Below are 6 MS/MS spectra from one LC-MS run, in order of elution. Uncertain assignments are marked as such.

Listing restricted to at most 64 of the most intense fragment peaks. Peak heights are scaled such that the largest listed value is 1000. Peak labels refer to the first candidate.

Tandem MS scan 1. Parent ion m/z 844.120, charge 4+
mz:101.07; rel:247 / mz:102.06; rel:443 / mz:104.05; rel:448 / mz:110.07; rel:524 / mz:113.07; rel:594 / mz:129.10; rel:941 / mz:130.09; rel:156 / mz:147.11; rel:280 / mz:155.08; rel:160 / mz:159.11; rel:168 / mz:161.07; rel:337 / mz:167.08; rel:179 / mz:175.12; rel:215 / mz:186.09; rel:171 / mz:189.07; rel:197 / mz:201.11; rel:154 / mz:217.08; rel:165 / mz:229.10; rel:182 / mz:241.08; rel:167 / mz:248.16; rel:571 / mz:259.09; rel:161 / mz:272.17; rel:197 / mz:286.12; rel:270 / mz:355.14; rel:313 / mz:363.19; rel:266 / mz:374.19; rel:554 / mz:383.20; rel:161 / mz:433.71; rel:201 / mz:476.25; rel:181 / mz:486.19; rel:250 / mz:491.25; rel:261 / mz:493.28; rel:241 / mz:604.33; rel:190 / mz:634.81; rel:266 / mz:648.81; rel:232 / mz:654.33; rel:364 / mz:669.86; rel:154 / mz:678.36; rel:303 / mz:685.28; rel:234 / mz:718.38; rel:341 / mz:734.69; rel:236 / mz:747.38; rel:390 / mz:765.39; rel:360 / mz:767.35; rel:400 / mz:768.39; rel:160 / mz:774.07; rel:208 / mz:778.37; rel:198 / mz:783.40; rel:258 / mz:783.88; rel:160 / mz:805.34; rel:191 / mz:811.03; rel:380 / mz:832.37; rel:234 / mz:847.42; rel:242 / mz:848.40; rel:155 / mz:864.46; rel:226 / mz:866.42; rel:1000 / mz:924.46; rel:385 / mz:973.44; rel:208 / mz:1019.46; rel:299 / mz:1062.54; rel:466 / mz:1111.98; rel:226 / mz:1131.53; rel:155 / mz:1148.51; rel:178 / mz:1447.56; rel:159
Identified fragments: 101.07 is imm Q | 102.06 is imm E | 104.05 is imm M | 129.10 is y1-H2O | 130.09 is y1-NH3 | 147.11 is y1 | 161.07 is a2 | 189.07 is b2 | 248.16 is y2 | 286.12 is b3 | 363.19 is y3 | 491.25 is y4 | 493.28 is internal PPGLQ | 604.33 is y5 | 718.38 is y6 | 847.42 is y7 | 848.40 is b9-H2O | 866.42 is b9 | 1019.46 is y9 | 1111.98 is y21-H3PO4++ | 1148.51 is y10
Assignment: GMPPGLQGQSVS[Phospho]SGSSEIKSDDEGDENLQDTK as its M+1 isotope (confidence 25%) / GMPPGLQGQSVSS[Phospho]GSSEIKSDDEGDENLQDTK as its M+1 isotope (confidence 20%) / GMPPGLQGQSVSSGS[Phospho]SEIKSDDEGDENLQDTK as its M+1 isotope (confidence 20%) / GMPPGLQGQSVSSGSS[Phospho]EIKSDDEGDENLQDTK as its M+1 isotope (confidence 15%)
The doubt is over which residue is modified.

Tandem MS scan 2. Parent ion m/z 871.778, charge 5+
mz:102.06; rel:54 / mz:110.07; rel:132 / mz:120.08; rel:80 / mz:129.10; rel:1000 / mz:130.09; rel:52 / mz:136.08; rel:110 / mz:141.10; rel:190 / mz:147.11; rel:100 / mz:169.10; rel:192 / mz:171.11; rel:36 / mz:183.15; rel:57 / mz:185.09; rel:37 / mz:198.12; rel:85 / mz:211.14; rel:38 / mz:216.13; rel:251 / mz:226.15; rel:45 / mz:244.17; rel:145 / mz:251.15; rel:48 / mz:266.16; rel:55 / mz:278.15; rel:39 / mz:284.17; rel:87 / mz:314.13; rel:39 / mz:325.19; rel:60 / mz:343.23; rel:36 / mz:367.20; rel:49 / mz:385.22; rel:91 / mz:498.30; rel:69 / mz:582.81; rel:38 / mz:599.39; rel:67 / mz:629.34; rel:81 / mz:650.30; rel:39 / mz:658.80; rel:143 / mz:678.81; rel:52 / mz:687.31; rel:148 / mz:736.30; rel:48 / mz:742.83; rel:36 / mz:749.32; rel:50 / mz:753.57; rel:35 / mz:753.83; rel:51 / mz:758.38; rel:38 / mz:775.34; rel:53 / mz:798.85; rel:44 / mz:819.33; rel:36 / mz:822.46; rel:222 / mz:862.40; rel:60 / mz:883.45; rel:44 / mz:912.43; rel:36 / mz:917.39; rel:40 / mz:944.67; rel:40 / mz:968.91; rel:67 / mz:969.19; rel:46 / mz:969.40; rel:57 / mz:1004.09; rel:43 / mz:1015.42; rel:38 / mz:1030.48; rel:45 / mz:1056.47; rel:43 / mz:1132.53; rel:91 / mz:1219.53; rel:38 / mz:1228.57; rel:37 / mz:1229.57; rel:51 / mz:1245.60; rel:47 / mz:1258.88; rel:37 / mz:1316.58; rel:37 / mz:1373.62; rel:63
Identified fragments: 102.06 is imm E | 110.07 is imm H | 129.10 is y1-H2O | 130.09 is y1-NH3 | 136.08 is imm Y | 147.11 is y1 | 198.12 is b2-H2O | 216.13 is b2 | 266.16 is y2-H2O | 284.17 is y2 | 314.13 is internal PSE | 367.20 is b4-NH3 | 385.22 is y3 | 498.30 is y4 | 629.34 is y5 | 658.80 is y11-H3PO4++ | 687.31 is y12-H3PO4++ | 736.30 is y12++ | 758.38 is y6 | 912.43 is b10 | 1056.47 is y9-H3PO4 | 1132.53 is b12 | 1219.53 is y10-H3PO4 | 1228.57 is b13-NH3 | 1229.57 is b13-NH3 isotope | 1245.60 is b13 | 1316.58 is y11-H3PO4 | 1373.62 is y12-H3PO4
Assignment: SKPAPSESAGYGIPLKDGDEKT[Phospho]DEEAEGPYS[Phospho]DNEMLTHK as its M+2 isotope (confidence 90%)
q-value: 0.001; Residues the ladder does not order: S1-K2, P3-G10, Y11-G12, P14-E27, G28-N33

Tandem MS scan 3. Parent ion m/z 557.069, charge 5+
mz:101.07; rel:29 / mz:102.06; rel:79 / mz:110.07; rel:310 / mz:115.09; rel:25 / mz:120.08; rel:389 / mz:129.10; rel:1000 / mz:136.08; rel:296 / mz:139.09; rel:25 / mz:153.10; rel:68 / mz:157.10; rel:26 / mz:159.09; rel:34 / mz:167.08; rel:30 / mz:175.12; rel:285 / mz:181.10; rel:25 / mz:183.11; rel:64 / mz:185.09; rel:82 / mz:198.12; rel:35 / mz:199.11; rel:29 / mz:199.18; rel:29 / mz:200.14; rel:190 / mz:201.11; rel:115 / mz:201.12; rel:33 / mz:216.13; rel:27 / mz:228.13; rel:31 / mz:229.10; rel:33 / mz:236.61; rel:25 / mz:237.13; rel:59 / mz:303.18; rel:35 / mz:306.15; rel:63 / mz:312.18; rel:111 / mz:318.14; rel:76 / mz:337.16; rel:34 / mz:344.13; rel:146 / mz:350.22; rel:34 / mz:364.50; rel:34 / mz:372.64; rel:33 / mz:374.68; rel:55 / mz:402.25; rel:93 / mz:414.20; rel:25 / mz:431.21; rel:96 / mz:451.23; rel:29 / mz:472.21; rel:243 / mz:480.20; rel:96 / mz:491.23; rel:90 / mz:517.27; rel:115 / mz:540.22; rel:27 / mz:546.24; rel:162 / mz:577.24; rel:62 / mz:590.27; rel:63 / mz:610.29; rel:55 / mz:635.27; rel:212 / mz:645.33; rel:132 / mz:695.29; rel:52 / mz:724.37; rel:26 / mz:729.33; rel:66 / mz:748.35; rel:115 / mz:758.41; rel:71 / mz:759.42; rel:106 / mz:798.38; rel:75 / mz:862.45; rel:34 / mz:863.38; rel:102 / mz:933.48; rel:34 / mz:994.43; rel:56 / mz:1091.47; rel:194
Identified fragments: 110.07 is imm H | 120.08 is imm F | 136.08 is imm Y | 157.10 is b3++ | 167.08 is internal SP-H2O | 175.12 is y1 | 185.09 is internal SP | 198.12 is b2-H2O | 199.11 is b2-NH3 | 200.14 is internal AK | 201.11 is internal PM-CO | 216.13 is b2 | 229.10 is internal PM | 236.61 is y3++ | 237.13 is internal VH | 306.15 is internal TGF | 312.18 is y2 | 318.14 is y4++ | 344.13 is internal PMD | 350.22 is internal VHI | 364.50 is y8+++ | 374.68 is y5++ | 431.21 is b9-H3PO4++ | 472.21 is y3 | 480.20 is b9++ | 546.24 is y8++ | 610.29 is y9++ | 635.27 is y4 | 748.35 is y5 | 798.38 is y13++ | 863.38 is y6 | 994.43 is y7 | 1091.47 is y8
Assignment: KSPS[Phospho]AGDVHILTGFAKPMDIYC[Carbamidomethyl]HR as its M+1 isotope (confidence 90%) / KS[Phospho]PSAGDVHILTGFAKPMDIYC[Carbamidomethyl]HR as its M+1 isotope (confidence 5%)
The doubt is over which residue is modified.
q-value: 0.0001; Residues the ladder does not order: K1-S2, S4-H9, T12-A15

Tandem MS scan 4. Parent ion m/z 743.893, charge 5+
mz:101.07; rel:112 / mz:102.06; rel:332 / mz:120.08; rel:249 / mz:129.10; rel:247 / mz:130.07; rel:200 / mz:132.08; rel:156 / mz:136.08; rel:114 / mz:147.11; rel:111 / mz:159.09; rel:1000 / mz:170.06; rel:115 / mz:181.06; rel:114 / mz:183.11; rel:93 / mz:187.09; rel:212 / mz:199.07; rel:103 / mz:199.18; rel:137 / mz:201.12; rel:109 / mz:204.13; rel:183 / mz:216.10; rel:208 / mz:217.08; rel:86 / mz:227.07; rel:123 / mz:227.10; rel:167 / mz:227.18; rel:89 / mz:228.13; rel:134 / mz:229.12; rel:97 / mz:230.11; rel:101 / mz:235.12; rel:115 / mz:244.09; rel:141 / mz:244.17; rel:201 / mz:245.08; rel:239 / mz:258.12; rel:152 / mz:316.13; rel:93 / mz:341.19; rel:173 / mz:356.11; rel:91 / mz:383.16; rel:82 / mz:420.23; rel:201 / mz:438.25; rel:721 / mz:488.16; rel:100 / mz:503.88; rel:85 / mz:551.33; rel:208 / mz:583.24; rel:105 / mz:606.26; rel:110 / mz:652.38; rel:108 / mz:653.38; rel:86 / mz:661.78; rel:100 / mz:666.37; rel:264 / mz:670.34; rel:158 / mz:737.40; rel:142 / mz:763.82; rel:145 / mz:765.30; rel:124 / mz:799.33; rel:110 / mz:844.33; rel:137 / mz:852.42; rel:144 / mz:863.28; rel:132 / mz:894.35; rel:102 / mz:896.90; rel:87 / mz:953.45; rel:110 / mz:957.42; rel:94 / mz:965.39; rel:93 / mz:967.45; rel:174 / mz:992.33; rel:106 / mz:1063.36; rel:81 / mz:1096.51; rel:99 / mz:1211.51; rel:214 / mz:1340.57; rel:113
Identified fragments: 101.07 is a2 | 102.06 is imm E | 129.10 is y1-H2O | 147.11 is y1 | 159.09 is imm W | 201.12 is internal VE-CO | 204.13 is y2 | 216.10 is internal EN-CO | 217.08 is internal ED-CO | 227.07 is internal ED-H2O | 227.10 is internal PE | 228.13 is b3 | 229.12 is internal VE | 235.12 is internal PH | 244.09 is internal EN | 245.08 is internal ED | 258.12 is internal AW | 316.13 is internal WE | 341.19 is y3 | 420.23 is y4-H2O | 438.25 is y4 | 488.16 is internal NEED | 551.33 is y5 | 583.24 is b6-NH3 | 606.26 is y11++ | 661.78 is y12-H2O++ | 737.40 is y7 | 763.82 is y13++ | 799.33 is y14++ | 844.33 is b8 | 852.42 is y8 | 957.42 is b9 | 967.45 is y9 | 1211.51 is y11 | 1340.57 is y12
Assignment: GAVENEEDLPELS[Phospho]DS[Phospho]GDEAAWEDEDDADLPHGK as its M+1 isotope (confidence 99%)
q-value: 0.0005; Residues the ladder does not order: G1-V3, E4-D8, P10-A19, D23-E24, A27-D28

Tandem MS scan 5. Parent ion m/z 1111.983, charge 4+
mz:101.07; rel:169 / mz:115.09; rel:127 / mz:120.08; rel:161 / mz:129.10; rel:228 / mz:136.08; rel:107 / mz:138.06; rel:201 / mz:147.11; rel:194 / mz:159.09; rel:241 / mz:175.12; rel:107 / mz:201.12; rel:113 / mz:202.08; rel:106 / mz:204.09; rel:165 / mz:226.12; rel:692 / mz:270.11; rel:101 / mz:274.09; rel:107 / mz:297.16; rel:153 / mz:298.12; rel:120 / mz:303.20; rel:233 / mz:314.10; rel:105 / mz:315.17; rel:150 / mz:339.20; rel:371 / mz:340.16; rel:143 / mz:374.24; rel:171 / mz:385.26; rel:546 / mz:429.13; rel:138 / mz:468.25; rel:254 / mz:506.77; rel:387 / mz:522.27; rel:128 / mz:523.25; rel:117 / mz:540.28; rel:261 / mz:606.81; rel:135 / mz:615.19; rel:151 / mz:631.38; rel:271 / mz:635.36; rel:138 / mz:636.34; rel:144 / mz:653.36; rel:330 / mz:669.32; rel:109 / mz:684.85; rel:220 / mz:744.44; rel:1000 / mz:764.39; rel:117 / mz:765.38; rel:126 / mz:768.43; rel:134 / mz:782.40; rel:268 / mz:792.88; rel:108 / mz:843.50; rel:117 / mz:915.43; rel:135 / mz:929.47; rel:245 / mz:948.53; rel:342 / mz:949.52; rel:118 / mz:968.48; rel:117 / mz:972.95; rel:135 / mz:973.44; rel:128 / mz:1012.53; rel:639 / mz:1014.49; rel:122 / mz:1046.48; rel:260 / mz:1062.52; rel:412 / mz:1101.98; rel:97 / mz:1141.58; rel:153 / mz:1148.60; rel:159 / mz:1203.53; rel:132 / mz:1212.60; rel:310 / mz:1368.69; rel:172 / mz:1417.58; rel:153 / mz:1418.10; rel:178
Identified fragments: 101.07 is imm Q | 120.08 is imm F | 129.10 is y1-H2O | 147.11 is y1 | 159.09 is imm W | 201.12 is b2 | 202.08 is internal SN | 226.12 is internal PQ | 297.16 is b3-H2O | 303.20 is y3 | 315.17 is b3 | 339.20 is internal PQI | 340.16 is internal NPQ | 374.24 is y4 | 468.25 is internal PQIE | 506.77 is y10++ | 522.27 is b5-H2O | 523.25 is b5-NH3 | 540.28 is b5 | 606.81 is y12++ | 631.38 is y7 | 635.36 is b6-H2O | 636.34 is b6-NH3 | 653.36 is b6 | 684.85 is y14++ | 764.39 is b7-H2O | 765.38 is b7-NH3 | 768.43 is y8 | 782.40 is b7 | 792.88 is y16++ | 915.43 is y18++ | 948.53 is y10-CH4SO | 968.48 is b8 | 972.95 is y19++ | 1012.53 is y10 | 1046.48 is y20++ | 1101.98 is y21-NH3++ | 1141.58 is y11 | 1148.60 is y12-CH4SO | 1203.53 is y23++ | 1212.60 is y12 | 1368.69 is y14 | 1417.58 is y27-H3PO4++
Assignment: LSNPQIEWQNSTIDS[Phospho]EDGEQFDNMTDGVAEPM[Oxidation]HGSLAGVK as its M+2 isotope (confidence 35%) / LSNPQIEWQNS[Phospho]TIDSEDGEQFDNMTDGVAEPM[Oxidation]HGSLAGVK as its M+2 isotope (confidence 30%) / LSNPQIEWQNST[Phospho]IDSEDGEQFDNMTDGVAEPM[Oxidation]HGSLAGVK as its M+2 isotope (confidence 15%) / LSNPQIEWQN[Deamidated]STIDS[Phospho]EDGEQFDNMTDGVAEPM[Oxidation]HGSLAGVK as its M+1 isotope (confidence 10%)

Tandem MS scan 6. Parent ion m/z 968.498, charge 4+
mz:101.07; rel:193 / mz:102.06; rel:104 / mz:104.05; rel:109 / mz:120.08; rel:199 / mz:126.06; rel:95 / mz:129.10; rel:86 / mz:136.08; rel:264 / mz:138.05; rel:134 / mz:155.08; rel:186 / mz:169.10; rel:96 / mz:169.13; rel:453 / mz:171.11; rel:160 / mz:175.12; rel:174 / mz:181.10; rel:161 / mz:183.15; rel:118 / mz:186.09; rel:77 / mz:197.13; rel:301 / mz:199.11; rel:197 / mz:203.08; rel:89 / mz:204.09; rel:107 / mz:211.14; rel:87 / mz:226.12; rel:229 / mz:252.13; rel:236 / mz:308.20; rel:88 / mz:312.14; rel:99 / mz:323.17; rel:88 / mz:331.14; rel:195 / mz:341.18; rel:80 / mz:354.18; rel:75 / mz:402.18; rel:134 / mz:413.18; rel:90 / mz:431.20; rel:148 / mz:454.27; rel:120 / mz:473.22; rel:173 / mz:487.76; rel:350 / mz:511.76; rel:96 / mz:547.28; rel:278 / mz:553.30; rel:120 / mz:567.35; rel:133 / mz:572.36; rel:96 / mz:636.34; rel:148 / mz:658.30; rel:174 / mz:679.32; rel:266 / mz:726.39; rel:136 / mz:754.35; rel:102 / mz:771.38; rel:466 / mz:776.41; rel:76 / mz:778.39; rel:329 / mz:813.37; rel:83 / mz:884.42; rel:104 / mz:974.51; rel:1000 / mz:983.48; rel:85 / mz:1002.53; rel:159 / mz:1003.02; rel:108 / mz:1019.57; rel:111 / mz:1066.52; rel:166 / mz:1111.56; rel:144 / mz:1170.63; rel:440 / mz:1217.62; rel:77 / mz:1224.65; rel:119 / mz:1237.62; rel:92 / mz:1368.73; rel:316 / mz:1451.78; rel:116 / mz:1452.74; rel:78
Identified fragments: 101.07 is imm Q | 104.05 is imm M | 169.10 is internal PA | 169.13 is internal PV-CO | 171.11 is internal GL | 175.12 is y1 | 181.10 is internal PT-H2O | 183.15 is internal IP-CO | 186.09 is internal GQ | 197.13 is internal PV | 199.11 is internal PT | 203.08 is b2 | 211.14 is internal IP | 331.14 is b3 | 341.18 is internal PATA | 402.18 is b4 | 431.20 is internal PTMT | 454.27 is internal PATAL | 473.22 is b5 | 487.76 is y9++ | 553.30 is internal PDGLAV | 567.35 is internal PATALL | 636.34 is y12++ | 658.30 is b7 | 679.32 is y6 | 726.39 is y14-H3PO4++ | 754.35 is b8-NH3 | 771.38 is b8 | 778.39 is y7 | 974.51 is y9 | 1002.53 is y20-H3PO4++ | 1111.56 is b12 | 1170.63 is y11 | 1217.62 is y24-H3PO4++ | 1224.65 is b13 | 1368.73 is y13 | 1451.78 is y14-H3PO4
Assignment: AMQAAGQIPATALLPTMTPDGLAVT[Phospho]PTPVPVVGSQMTR as its M+2 isotope (confidence 85%)
Residues the ladder does not order: A1-M2, G6-Q7, P9-A12, L14-T25, P28-V29, P30-V31, G33-T37

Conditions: The biological source of the sample is Homo sapiens. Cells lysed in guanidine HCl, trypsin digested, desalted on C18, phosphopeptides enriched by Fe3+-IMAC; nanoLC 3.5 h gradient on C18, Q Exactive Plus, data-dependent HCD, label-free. Sample conditions: health: multiple myeloma; strain: AMO-1; extract: phosphopeptide enrichment (Fe3+-IMAC). Protein digestion was performed with trypsin. Instrument: Q Exactive Plus; fragmentation: HCD.